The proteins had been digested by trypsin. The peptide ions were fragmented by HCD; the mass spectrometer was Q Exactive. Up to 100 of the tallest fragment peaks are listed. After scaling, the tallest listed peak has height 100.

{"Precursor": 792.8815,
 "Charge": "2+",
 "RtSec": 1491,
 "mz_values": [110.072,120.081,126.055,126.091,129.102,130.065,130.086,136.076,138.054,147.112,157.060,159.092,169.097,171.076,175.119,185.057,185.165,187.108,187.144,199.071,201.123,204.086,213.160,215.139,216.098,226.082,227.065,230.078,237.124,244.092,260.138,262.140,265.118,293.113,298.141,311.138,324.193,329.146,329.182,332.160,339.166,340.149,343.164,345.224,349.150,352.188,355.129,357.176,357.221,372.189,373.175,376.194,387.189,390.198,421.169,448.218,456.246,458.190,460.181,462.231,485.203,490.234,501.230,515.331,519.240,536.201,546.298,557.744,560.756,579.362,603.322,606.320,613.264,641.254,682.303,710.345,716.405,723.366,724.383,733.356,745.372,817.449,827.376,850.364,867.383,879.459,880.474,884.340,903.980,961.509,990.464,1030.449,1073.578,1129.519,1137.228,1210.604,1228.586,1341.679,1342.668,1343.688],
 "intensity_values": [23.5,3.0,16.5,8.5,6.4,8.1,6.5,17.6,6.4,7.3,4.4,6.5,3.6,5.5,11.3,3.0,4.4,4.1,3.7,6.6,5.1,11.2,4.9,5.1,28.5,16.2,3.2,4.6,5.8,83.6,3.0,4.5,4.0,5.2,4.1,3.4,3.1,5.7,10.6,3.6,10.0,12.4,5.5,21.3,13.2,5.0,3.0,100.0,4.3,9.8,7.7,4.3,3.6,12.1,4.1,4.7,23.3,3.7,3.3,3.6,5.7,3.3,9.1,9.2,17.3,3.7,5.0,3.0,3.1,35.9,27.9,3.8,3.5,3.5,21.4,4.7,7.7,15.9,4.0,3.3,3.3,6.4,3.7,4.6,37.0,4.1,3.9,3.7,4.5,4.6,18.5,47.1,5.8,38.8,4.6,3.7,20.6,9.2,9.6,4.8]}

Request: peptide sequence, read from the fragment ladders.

The precursor, m/z 792.8815 with charge state 2+, has neutral mass 1583.748 Da.

y ladder from the C-terminus, baseline water + proton = 19.018:
y1 147.112: +128.094 = K
y2 262.140: +115.028 = D
y3 390.198: +128.058 = Q
y4 519.240: +129.042 = E
y5 682.303: +163.063 = Y
y7 867.383: +185.080 = possibly A + N, or G + Q
y8 1030.449: +163.066 = Y
y9 1129.519: +99.070 = V
y10 1228.586: +99.067 = V
y11 1341.679: +113.093 = L/I
Delta mass, final y ion to intact peptide (MH+): 243.08 = possibly D + Q, or E + N

b ladder, starting at 1.007 for a proton, read from the N-terminus:
b2 244.092: +243.085 = possibly D + Q, or E + N, or G + W
b3 357.176: +113.084 = L/I
b4 456.246: +99.070 = V

That gives <243.085>LVVY<185.080>YEQDK; these steps do not settle the rest. L is written for L/I.

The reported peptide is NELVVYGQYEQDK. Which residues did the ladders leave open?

- NE: calculated 243.086, observed 243.085
- GQ: calculated 185.080, observed 185.080
Total: 1583.747 Da calculated, 1583.748 Da from the precursor.

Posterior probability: 0.99
Explained peaks: 357.176 b3 | 244.092 b2 | 1030.449 y8 | 1129.519 y9 | 867.383 y7 | 216.098 a2 | 456.246 b4 | 682.303 y5 | 1228.586 y10 | 136.076 Y immonium | 519.240 y4 | 226.082 b2-18 | 349.150 int YGQ | 340.149 b3-17 | 390.198 y3 | 329.182 a3 | 339.166 b3-18 | 372.189 y3-18 | 1341.679 y11 | 501.230 y4-18 | 373.175 y3-17 | 147.112 y1 | 130.086 y1-17 | 129.102 y1-18 | 293.113 int YE | 213.160 int LV | 448.218 int VYGQ | 850.364 y7-17 | 262.140 y2 | 185.165 int LV-28 | 421.169 int QYE | 265.118 int YE-28 | 536.201 int YEQD | 227.065 b2-17